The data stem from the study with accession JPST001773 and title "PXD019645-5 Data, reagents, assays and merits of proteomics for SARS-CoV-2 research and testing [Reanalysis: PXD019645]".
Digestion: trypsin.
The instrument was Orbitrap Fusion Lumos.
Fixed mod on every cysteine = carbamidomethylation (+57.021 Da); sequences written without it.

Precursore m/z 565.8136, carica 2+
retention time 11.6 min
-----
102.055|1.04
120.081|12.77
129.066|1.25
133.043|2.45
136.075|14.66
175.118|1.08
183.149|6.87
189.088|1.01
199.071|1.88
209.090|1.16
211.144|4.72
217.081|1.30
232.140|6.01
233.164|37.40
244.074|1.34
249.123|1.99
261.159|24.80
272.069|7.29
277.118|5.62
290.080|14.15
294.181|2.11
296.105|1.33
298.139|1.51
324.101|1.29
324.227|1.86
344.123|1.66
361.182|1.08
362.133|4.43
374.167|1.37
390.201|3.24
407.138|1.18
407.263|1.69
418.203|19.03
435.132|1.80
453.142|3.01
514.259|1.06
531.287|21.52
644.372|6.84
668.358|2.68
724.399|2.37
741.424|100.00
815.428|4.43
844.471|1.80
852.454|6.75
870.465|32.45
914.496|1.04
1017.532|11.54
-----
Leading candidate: IFEPILGEGR
Estimated probability: 99%
Molecular formula: C52H83N13O15 | Theoretical neutral mass: 1129.6132 Da | Mass error: -0.5 ppm | Explained intensity: 80% | Order not shown by the fragments: none
Labelled peaks:
* 175.118 = y1
* 232.140 = y2
* 361.182 = y3
* 418.203 = y4
* 531.287 = y5
* 644.372 = y6
* 741.424 = y7
* 870.465 = y8
* 1017.532 = y9
* 261.159 = b2
* 390.201 = b3
* 514.259 = y5-17
* 724.399 = y7-17
* 852.454 = y8-18
* 233.164 = a2
* 183.149 = int. PI-28
* 211.144 = int. PI
* 249.123 = int. FE-28
* 277.118 = int. FE
* 324.227 = int. PIL
* 102.055 = imm. E
* 120.081 = imm. F